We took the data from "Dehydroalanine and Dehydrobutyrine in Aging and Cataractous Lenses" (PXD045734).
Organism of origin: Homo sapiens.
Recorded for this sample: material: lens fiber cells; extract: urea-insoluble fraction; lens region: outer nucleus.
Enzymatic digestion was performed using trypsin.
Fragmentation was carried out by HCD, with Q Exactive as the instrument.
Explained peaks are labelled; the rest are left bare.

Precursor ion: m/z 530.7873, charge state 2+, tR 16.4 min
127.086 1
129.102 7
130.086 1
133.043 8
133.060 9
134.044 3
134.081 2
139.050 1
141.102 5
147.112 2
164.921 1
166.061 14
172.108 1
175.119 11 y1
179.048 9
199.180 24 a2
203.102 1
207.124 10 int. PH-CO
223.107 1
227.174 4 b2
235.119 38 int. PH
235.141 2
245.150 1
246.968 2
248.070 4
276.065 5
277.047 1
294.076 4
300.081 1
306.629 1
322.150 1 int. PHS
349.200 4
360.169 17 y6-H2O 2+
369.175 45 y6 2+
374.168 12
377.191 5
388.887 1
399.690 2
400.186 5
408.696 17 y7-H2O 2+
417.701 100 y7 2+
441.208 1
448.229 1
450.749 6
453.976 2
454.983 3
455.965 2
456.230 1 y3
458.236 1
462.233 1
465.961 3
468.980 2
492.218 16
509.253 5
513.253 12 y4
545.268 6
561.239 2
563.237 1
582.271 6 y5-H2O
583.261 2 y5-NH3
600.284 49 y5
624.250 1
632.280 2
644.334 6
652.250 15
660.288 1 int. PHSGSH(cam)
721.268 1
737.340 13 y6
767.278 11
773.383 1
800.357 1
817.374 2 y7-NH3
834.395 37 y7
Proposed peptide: LIPHSGSH(cam)R (likely)
Precursor neutral mass: 1059.560 Da